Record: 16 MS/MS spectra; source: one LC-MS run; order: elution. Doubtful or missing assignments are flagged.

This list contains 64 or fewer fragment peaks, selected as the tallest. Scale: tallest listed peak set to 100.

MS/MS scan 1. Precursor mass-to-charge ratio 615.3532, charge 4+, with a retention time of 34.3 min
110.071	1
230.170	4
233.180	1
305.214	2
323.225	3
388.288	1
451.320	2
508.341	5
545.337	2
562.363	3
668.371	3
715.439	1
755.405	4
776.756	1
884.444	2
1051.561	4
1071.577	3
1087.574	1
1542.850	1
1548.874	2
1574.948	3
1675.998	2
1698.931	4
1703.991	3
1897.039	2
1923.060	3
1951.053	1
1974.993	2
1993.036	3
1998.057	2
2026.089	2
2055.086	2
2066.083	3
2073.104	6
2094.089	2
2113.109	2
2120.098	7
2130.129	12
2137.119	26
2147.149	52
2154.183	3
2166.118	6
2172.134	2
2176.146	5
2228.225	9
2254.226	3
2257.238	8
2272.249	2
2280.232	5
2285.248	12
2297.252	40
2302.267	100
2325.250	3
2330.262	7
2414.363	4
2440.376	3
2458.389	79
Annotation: y1 +K(tmtpro) at 451.320, y2 +G at 508.341, y3 +C(cam) at 668.371, y4 +S at 755.405, y5 +E at 884.444, y10 at 1698.931, y12 +PT at 1897.039, b2 +(tmtpro)-TR at 562.363, b9 at 1574.948, b10 +E at 1703.991, b12 +SC(cam) at 1951.053, b2-NH3 at 545.337, a10 at 1675.998, a12 at 1923.060, parent at 2458.389, tag ion at 305.214
Shortlist:
1. (tmtpro)-TRPTPVK(tmtpro)GEESC(cam)GK(tmtpro) (confidence 90%)
Chemical formula: C87[13C]21H183N23[15N]6O32S; Calculated mass: 2457.3831 Da; Error: +0.2 ppm

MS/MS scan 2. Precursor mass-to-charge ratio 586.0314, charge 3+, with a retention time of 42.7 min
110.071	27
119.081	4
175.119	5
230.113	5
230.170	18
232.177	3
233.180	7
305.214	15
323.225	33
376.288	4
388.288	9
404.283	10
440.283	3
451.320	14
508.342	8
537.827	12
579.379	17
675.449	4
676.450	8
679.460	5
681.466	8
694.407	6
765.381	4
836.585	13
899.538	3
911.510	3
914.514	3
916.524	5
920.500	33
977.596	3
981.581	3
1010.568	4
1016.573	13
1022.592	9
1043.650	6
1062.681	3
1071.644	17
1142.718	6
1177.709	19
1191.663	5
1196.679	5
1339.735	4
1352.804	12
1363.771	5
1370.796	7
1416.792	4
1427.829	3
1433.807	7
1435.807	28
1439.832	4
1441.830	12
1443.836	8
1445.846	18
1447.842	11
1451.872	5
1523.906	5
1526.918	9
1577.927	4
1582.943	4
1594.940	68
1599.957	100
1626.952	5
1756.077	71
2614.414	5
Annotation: y1 +K(tmtpro) at 451.320, y2 +G at 508.342, y3 +A at 579.379, y4 +D at 694.407, y6 +PE at 920.500, y7 +K(tmtpro) at 1352.804, b1 +(tmtpro)-V at 404.283, b2 +K(tmtpro) at 836.585, b4 +PE at 1062.681, b5 +D at 1177.709, a1 at 376.288, parent at 1756.077, tag ion at 305.214
Shortlist:
1. (tmtpro)-VK(tmtpro)PEDAGK(tmtpro) (confidence 99%)
Chemical formula: C60[13C]21H137N13[15N]6O22; Calculated mass: 1755.0712 Da; Error: +0.7 ppm

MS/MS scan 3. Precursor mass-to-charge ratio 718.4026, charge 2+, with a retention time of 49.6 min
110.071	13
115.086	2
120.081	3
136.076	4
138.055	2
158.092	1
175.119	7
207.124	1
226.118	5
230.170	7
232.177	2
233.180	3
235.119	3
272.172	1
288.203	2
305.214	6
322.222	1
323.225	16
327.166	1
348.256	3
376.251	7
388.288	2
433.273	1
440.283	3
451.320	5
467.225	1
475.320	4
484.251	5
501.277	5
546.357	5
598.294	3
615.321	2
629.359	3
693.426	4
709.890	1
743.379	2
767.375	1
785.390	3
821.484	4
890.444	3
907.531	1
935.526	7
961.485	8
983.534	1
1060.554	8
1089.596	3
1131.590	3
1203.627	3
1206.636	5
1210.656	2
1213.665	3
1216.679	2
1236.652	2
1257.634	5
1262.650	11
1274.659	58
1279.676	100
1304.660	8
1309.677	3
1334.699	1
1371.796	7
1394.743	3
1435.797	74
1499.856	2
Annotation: y1 +R at 175.119, y4 +PQT at 501.277, y5 +N at 615.321, y6 +Q at 743.379, y7 +F at 890.444, y8 +A at 961.485, y9 +V at 1060.554, b1 +(tmtpro)-A at 376.251, b2 +V at 475.320, b3 +A at 546.357, b4 +F at 693.426, b5 +Q at 821.484, b6 +N at 935.526, y1-NH3 at 158.092, y4-NH3 at 484.251, y5-NH3 at 598.294, a1 at 348.256, a6 at 907.531, parent-NH3++ at 709.890, parent at 1435.797, imm. F at 120.081, tag ion at 305.214
Shortlist:
1. (tmtpro)-AVAFQNPQTR (confidence 99%)
Chemical formula: C57[13C]7H103N17[15N]2O18; Calculated mass: 1434.7904 Da; Error: +0.2 ppm

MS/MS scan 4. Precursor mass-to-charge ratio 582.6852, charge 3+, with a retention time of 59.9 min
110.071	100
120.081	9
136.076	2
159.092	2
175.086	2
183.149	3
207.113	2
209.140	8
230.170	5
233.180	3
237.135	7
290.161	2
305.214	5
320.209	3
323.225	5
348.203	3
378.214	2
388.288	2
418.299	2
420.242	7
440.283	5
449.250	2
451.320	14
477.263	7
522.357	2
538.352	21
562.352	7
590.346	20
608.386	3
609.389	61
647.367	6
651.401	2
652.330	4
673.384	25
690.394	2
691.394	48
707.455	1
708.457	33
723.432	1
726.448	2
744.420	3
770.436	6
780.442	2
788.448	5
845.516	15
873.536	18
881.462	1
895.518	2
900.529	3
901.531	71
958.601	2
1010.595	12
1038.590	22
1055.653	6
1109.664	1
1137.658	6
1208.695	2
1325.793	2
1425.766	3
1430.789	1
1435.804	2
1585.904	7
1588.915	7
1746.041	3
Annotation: y1 +K(tmtpro) at 451.320, y4 +LSG at 708.457, b6 at 1038.590, a6 at 1010.595, parent at 1746.041, imm. F at 120.081, tag ion at 305.214
Shortlist:
1. (tmtpro)-ERTVTFLSGK(tmtpro) (confidence 70%)
2. (tmtpro)-ERTVTFLGSK(tmtpro) (confidence 15%)
The peaks leave doubt about the order of one residue pair.

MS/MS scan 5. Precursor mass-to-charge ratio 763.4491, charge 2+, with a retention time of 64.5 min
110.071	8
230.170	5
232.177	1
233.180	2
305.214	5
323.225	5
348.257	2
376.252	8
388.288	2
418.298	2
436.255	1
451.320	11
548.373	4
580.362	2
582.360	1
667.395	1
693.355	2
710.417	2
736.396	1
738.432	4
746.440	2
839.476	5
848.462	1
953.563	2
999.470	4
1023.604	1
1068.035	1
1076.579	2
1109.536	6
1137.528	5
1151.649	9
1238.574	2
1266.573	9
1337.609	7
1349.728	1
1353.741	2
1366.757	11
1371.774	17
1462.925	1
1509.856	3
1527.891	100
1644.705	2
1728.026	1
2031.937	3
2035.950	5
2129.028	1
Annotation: y1 +K(tmtpro) at 451.320, y2 +M at 582.360, y3 +Q at 710.417, b1 +(tmtpro)-A at 376.252, a1 at 348.257, tag ion at 305.214
Shortlist:
1. (tmtpro)-APTIEQMK(tmtpro) (confidence 90%)
Chemical formula: C55[13C]14H118N12[15N]4O19S; Calculated mass: 1524.8831 Da; Error: +0.4 ppm

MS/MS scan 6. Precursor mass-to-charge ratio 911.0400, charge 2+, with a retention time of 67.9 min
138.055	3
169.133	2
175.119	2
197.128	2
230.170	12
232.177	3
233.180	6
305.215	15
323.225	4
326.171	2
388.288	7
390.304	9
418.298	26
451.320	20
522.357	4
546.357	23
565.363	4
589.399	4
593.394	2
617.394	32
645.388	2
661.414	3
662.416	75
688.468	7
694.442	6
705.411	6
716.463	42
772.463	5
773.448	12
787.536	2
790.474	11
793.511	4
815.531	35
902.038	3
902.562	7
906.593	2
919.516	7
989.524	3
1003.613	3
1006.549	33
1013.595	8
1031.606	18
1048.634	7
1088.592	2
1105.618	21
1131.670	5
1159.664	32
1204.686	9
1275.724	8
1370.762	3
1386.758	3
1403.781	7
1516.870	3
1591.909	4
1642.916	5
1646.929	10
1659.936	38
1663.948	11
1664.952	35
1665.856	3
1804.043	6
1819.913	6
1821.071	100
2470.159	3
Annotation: y1 +K(tmtpro) at 451.320, y2 +N at 565.363, y3 +P at 662.416, y4 +Q at 790.474, y5 +E at 919.516, y6 +S at 1006.549, y7 +V at 1105.618, y8 +V at 1204.686, y9 +A at 1275.724, y10 +Q at 1403.781, b1 +(tmtpro)-L at 418.298, b2 +Q at 546.357, b3 +A at 617.394, b4 +V at 716.463, b5 +V at 815.531, b6 +S at 902.562, b7 +E at 1031.606, b8 +Q at 1159.664, b10 +PN at 1370.762, y3-NH3 at 645.388, y4-H2O at 772.463, y4-NH3 at 773.448, y6-NH3 at 989.524, y7-NH3 at 1088.592, y10-NH3 at 1386.758, b7-H2O at 1013.595, a1 at 390.304, a3 at 589.399, a4 at 688.468, a5 at 787.536, a7 at 1003.613, a8 at 1131.670, parent-H2O++ at 902.038, parent at 1821.071, tag ion at 305.215
Shortlist:
1. (tmtpro)-LQAVVSEQPNK(tmtpro) (confidence 99%)
Chemical formula: C68[13C]14H139N17[15N]4O24; Calculated mass: 1820.0653 Da; Error: +0.1 ppm

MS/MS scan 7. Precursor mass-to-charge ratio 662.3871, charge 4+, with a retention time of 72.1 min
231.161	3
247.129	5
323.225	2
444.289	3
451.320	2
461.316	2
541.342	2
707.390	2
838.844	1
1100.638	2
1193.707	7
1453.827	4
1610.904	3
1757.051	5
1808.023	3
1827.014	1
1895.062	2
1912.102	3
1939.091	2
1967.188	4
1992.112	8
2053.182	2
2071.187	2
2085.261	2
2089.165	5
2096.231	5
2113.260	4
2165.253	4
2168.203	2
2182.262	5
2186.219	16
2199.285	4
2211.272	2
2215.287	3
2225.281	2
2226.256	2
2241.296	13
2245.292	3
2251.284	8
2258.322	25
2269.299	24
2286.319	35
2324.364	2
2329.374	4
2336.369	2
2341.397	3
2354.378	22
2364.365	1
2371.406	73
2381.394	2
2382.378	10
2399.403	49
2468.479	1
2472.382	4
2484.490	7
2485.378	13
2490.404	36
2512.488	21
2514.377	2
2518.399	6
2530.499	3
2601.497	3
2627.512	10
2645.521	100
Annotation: y2 +LD at 247.129, y13 at 1453.827, y16 +PTR at 1808.023, y17 +S at 1895.062, y18 +P at 1992.112, y19 +P at 2089.165, y20 +P at 2186.219, b1 +(tmtpro)-R at 461.316, b1++ at 231.161, b8 at 1193.707, b16 at 2113.260, b17++ +S at 1100.638, y20-H2O at 2168.203, b2-NH3 at 541.342, b13-NH3 at 1757.051, b15-NH3 at 1967.188, b16-NH3 at 2096.231, b17-H2O at 2182.262, b18-H2O at 2269.299, b19-H2O at 2382.378, a16 at 2085.261
Shortlist:
1. (tmtpro)-RPPPSPTRPTIIRPLESSLLD (confidence 90%)
Chemical formula: C112[13C]7H201N31[15N]2O34; Calculated mass: 2645.5189 Da; Error: +0.1 ppm

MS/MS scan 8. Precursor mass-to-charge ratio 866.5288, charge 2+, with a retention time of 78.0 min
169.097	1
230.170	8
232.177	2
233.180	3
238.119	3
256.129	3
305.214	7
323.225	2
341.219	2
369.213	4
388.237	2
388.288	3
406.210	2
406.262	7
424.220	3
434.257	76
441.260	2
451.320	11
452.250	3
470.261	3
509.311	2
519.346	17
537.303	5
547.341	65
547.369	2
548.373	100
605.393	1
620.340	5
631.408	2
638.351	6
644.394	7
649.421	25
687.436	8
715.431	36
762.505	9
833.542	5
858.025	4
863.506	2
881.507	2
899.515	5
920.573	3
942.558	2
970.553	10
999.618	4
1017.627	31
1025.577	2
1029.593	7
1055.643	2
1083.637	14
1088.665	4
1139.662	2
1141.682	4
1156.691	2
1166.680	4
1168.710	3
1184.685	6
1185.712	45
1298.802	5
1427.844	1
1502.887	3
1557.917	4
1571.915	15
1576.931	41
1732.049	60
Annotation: y1 +K(tmtpro) at 451.320, y2 +P at 548.373, y3 +T at 649.421, y4 +L at 762.505, y5 +A at 833.542, y6 +S at 920.573, y7 +P at 1017.627, y8 +A at 1088.665, y9 +P at 1185.712, y10 +I at 1298.802, b1 +(tmtpro)-E at 434.257, b2 +I at 547.341, b3 +P at 644.394, b4 +A at 715.431, b6 +PS at 899.515, b7 +A at 970.553, b8 +L at 1083.637, b9 +T at 1184.685, y3-H2O at 631.408, y7-H2O at 999.618, b6-H2O at 881.507, b9-H2O at 1166.680, a1 at 406.262, a2 at 519.346, a4 at 687.436, a7 at 942.558, a8 at 1055.643, a9 at 1156.691, parent at 1732.049, int(PA) at 169.097, int(APS-H2O) at 238.119, int(APS) at 256.129, int(PSAL) at 369.213, int(PAPSA) at 424.220, int(PSALT) at 470.261, int(PAPSAL) at 537.303, tag ion at 305.214
Shortlist:
1. (tmtpro)-EIPAPSALTPK(tmtpro) (confidence 99%)
Chemical formula: C67[13C]14H136N14[15N]4O22; Calculated mass: 1731.0428 Da; Error: +0.2 ppm

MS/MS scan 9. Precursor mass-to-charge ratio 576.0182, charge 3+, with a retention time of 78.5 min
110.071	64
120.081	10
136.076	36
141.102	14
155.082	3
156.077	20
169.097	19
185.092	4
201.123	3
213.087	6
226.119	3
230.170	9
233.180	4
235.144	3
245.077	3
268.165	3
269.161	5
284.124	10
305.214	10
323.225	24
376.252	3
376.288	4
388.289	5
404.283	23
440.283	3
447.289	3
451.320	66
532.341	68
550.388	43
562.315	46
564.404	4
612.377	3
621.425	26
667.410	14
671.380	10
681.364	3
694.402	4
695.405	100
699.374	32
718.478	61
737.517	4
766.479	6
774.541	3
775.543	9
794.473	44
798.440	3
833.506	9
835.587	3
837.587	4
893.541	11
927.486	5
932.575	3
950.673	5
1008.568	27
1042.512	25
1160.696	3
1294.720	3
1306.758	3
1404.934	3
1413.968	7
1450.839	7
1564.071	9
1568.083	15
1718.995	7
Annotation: y1 +K(tmtpro) at 451.320, y2 +V at 550.388, y3 +A at 621.425, y4 +P at 718.478, y5 +D at 833.506, y6 +V at 932.575, b1 +(tmtpro)-V at 404.283, b2 +Q at 532.341, b3 +Y at 695.405, b4 +V at 794.473, b5 +V at 893.541, b6 +D at 1008.568, a1 at 376.288, a3 at 667.410, a4 at 766.479, int(PA-CO) at 141.102, int(PA) at 169.097, int(DP-CO) at 185.092, int(DP) at 213.087, int(PAV) at 268.165, int(DPA) at 284.124, imm. Y at 136.076, tag ion at 305.214
Shortlist:
1. (tmtpro)-VQYVVDPAVK(tmtpro) (confidence 99%)
Chemical formula: C68[13C]14H134N14[15N]4O21; Calculated mass: 1725.0322 Da; Error: +0.3 ppm

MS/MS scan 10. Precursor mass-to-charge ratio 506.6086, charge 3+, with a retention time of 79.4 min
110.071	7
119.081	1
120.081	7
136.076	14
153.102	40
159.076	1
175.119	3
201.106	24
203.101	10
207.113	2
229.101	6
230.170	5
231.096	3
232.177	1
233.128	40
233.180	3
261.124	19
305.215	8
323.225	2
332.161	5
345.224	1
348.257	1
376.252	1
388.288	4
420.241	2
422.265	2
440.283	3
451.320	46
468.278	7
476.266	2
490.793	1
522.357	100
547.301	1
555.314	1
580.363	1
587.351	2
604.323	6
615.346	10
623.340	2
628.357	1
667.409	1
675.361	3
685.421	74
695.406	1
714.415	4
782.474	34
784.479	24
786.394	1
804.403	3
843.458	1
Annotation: y1 +R at 175.119, y3 +AV at 345.224, y4 +M at 476.266, y5 +A at 547.301, y6 +G at 604.323, y7 +A at 675.361, y8 +E at 804.403, b1 +(tmtpro)-Y at 468.278, b2 +F at 615.346, b3 +V at 714.415, b4 +E at 843.458, y8-H2O at 786.394, a1 at 440.283, a2 at 587.351, imm. F at 120.081, imm. Y at 136.076, tag ion at 305.215
Shortlist:
1. (tmtpro)-YFVEAGAMAVR (confidence 90%)
Chemical formula: C63[13C]7H109N15[15N]2O18S; Calculated mass: 1516.8033 Da; Error: +0.5 ppm

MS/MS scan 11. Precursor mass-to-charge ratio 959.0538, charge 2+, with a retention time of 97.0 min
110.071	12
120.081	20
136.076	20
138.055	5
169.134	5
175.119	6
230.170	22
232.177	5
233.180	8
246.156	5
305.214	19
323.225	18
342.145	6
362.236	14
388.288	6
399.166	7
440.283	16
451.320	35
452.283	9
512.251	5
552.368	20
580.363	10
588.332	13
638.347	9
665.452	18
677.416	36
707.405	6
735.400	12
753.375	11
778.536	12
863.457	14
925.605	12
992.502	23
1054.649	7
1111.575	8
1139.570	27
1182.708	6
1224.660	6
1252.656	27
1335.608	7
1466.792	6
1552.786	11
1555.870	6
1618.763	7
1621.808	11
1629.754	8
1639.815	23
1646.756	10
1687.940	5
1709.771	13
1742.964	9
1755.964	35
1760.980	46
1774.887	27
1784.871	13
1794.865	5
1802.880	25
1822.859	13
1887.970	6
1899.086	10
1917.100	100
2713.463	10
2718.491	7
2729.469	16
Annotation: y1 +K(tmtpro) at 451.320, y2 +T at 552.368, y3 +L at 665.452, y4 +L at 778.536, y5 +F at 925.605, y6 +E at 1054.649, y7 +Q at 1182.708, y10 +PEF at 1555.870, b1 +(tmtpro)-G at 362.236, b3 +PE at 588.332, b4 +F at 735.400, b5 +Q at 863.457, b6 +E at 992.502, b7 +F at 1139.570, b8 +L at 1252.656, b10 +LT at 1466.792, a4 at 707.405, a7 at 1111.575, a8 at 1224.660, parent at 1917.100, imm. F at 120.081, tag ion at 305.214
Shortlist:
1. (tmtpro)-GPEFQEFLLTK(tmtpro) (confidence 99%)
Chemical formula: C78[13C]14H143N15[15N]4O24; Calculated mass: 1916.0904 Da; Error: +1.4 ppm

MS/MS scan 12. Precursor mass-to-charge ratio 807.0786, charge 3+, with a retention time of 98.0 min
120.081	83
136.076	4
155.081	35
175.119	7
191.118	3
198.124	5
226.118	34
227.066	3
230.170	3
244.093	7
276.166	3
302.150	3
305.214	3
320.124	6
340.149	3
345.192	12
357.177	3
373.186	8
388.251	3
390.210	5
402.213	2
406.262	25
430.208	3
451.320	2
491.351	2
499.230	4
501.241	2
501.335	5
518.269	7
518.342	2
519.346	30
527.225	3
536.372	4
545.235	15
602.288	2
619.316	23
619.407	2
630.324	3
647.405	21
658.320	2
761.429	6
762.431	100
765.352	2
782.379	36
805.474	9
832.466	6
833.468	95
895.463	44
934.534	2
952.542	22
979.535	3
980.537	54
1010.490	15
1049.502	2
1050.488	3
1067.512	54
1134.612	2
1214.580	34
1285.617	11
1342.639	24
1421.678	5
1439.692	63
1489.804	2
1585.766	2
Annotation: y1 +R at 175.119, y2 +T at 276.166, y3 +N at 390.210, y4 +Q at 518.269, y5 +T at 619.316, y6 +Y at 782.379, y7 +L at 895.463, y8 +D at 1010.490, y9 +G at 1067.512, y10 +F at 1214.580, y11 +A at 1285.617, y12 +G at 1342.639, y13 +P at 1439.692, b1 +(tmtpro)-T at 406.262, b2 +L at 519.346, b3 +Q at 647.405, b4 +D at 762.431, b5 +A at 833.468, b6 +F at 980.537, b8 +PG at 1134.612, y3-NH3 at 373.186, y4-NH3 at 501.241, y5-NH3 at 602.288, y6-NH3 at 765.352, y9-H2O at 1049.502, y9-NH3 at 1050.488, y13-H2O at 1421.678, b2-H2O at 501.335, a2 at 491.351, a3 at 619.407, a5 at 805.474, a6 at 952.542, int(PG) at 155.081, int(PGA) at 226.118, int(QD) at 244.093, int(FPG) at 302.150, int(FGD) at 320.124, int(LQD) at 357.177, int(PGAFG) at 430.208, int(PGAFGD) at 545.235, imm. F at 120.081, imm. Y at 136.076, tag ion at 305.214
Shortlist:
1. (tmtpro)-TLQDAFPGAFGDLYTQNTR (confidence 99%)
Chemical formula: C102[13C]7H164N26[15N]2O34; Calculated mass: 2418.2140 Da; Error: -0.0 ppm

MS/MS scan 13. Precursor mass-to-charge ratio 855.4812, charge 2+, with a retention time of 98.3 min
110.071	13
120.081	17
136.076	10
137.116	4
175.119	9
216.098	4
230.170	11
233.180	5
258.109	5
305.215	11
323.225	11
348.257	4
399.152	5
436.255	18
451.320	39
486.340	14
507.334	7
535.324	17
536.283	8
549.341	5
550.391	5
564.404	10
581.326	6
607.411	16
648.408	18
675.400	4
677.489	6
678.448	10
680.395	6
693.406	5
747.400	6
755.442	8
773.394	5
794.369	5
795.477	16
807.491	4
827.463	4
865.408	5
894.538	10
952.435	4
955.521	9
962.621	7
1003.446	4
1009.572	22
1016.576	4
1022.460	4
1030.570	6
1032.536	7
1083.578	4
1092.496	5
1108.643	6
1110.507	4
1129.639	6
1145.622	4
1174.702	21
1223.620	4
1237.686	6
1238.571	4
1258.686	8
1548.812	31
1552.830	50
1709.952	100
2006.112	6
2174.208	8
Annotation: y1 +R at 175.119, y4 +LVV at 486.340, y7 +PGD at 755.442, y9 +FQ at 1030.570, y10 +V at 1129.639, y11 +E at 1258.686, b2 +(tmtpro)-FE at 581.326, b3 +V at 680.395, b4 +F at 827.463, b5 +Q at 955.521, parent at 1709.952, imm. F at 120.081, tag ion at 305.215
Shortlist:
1. (tmtpro)-FEVFQPGDLVVR (confidence 90%)
Chemical formula: C74[13C]7H125N17[15N]2O21; Calculated mass: 1708.9473 Da; Error: +0.3 ppm

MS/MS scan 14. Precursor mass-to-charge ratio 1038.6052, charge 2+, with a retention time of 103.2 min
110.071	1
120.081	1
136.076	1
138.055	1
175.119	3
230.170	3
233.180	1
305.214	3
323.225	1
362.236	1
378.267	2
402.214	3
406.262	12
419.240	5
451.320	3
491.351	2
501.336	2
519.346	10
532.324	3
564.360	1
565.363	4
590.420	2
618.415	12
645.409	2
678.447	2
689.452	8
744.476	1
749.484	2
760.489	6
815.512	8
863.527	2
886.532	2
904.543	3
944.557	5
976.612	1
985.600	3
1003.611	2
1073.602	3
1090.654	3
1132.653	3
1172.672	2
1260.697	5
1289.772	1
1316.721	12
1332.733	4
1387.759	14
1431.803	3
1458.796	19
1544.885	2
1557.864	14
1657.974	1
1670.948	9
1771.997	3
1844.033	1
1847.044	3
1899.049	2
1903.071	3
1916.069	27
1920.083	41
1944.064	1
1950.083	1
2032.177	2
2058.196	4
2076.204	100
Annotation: y1 +R at 175.119, y3 +PF at 419.240, y4 +L at 532.324, y5 +I at 645.409, y6 +V at 744.476, y7 +A at 815.512, y8 +E at 944.557, y9 +E at 1073.602, y10 +V at 1172.672, y12 +GS at 1316.721, y13 +A at 1387.759, y14 +A at 1458.796, y15 +V at 1557.864, y16 +I at 1670.948, b1 +(tmtpro)-T at 406.262, b2 +I at 519.346, b3 +V at 618.415, b4 +A at 689.452, b5 +A at 760.489, b7 +GS at 904.543, b8 +V at 1003.611, b9 +E at 1132.653, b11 +EA at 1332.733, b12 +V at 1431.803, b13 +I at 1544.885, b14 +L at 1657.974, y3-NH3 at 402.214, b2-H2O at 501.336, b7-H2O at 886.532, b8-H2O at 985.600, a1 at 378.267, a2 at 491.351, a3 at 590.420, parent at 2076.204, imm. F at 120.081, tag ion at 305.214
Shortlist:
1. (tmtpro)-TIVAAGSVEEAVILPFR (confidence 99%)
Chemical formula: C89[13C]7H159N21[15N]2O27; Calculated mass: 2075.1951 Da; Error: +0.3 ppm

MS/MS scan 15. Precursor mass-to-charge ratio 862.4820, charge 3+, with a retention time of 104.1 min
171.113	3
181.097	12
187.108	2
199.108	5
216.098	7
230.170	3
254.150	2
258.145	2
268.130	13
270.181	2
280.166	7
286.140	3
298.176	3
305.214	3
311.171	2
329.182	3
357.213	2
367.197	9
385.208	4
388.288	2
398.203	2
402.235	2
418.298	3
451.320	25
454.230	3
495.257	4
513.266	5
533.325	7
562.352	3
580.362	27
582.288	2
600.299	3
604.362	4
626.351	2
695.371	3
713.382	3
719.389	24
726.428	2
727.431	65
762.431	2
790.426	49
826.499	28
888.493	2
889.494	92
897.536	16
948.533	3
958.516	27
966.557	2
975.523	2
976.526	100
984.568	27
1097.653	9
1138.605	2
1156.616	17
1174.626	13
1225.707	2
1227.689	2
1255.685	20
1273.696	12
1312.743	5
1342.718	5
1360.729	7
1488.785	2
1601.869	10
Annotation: y1 +K(tmtpro) at 451.320, y2 +E at 580.362, y3 +F at 727.431, y4 +V at 826.499, y5 +A at 897.536, y6 +S at 984.568, y7 +L at 1097.653, y8 +Q at 1225.707, y9 +S at 1312.743, b1 +(tmtpro)-L at 418.298, b2 +D at 533.325, b3 +A at 604.362, b4 +D at 719.389, b5 +A at 790.426, b6 +V at 889.494, b7 +S at 976.526, b9 +PT at 1174.626, b10 +V at 1273.696, b11 +S at 1360.729, b12 +Q at 1488.785, b13 +L at 1601.869, y2-H2O at 562.352, y6-H2O at 966.557, b7-H2O at 958.516, b9-H2O at 1156.616, b10-H2O at 1255.685, b11-H2O at 1342.718, a5 at 762.431, a7 at 948.533, int(AV) at 171.113, int(PT-H2O) at 181.097, int(VS) at 187.108, int(PT) at 199.108, int(SQ) at 216.098, int(AVS) at 258.145, int(PTV-H2O) at 280.166, int(DAV) at 286.140, int(PTV) at 298.176, int(SQL-H2O) at 311.171, int(SQL) at 329.182, int(VSPT) at 385.208, int(PTVSQ) at 513.266, int(PTVSQL) at 626.351, tag ion at 305.214
Shortlist:
1. (tmtpro)-LDADAVSPTVSQLSAVFEK(tmtpro) (confidence 99%)
Chemical formula: C103[13C]14H191N23[15N]4O37; Calculated mass: 2584.4245 Da; Error: -0.1 ppm

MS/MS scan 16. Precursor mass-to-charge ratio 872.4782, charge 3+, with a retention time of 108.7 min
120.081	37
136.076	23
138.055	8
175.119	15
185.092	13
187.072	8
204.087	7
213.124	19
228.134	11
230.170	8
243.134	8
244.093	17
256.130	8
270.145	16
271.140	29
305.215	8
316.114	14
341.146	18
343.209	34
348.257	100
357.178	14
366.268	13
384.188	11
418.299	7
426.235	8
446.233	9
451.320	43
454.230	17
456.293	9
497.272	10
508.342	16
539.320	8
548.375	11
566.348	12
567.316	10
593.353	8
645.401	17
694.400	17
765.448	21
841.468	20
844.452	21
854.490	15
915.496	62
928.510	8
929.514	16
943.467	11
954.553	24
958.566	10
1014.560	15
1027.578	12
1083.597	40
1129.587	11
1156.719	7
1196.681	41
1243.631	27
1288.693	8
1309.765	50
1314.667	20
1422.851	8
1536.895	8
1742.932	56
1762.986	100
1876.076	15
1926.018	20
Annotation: y1 +R at 175.119, y3 +PA at 343.209, y4 +I at 456.293, y5 +H at 593.353, y6 +T at 694.400, y7 +F at 841.468, y8 +L at 954.553, y9 +E at 1083.597, y10 +L at 1196.681, y11 +L at 1309.765, y12 +I at 1422.851, y13 +N at 1536.895, y15 +PE at 1762.986, y16 +L at 1876.076, b2 +(ac)-AV at 213.124, b3 +G at 270.145, b4 +N at 384.188, b5 +I at 497.272, int(VGN) at 271.140, int(PEN) at 341.146, int(INE) at 357.178, int(NELP) at 454.230, int(PENIL) at 567.316, imm. F at 120.081
Shortlist:
1. (ac)-AVGNINELPENILLELFTHIPAR (confidence 99%)
Chemical formula: C119H191N31O35; Calculated mass: 2614.4119 Da; Error: +0.3 ppm

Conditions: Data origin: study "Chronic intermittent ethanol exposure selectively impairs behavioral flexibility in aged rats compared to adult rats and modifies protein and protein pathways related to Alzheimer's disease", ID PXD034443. Sample organism: Rattus norvegicus. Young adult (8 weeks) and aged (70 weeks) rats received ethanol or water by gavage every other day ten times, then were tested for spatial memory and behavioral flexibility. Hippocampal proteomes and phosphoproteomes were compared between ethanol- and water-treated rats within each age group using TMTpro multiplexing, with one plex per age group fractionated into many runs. Recorded for this sample: material: hippocampus; time: young adult (8 weeks old at start); tmt mix: ethanol gavage and water gavage rats; fraction: 7. Enzymatic digestion was performed using trypsin. Spectra were acquired on Q Exactive HF.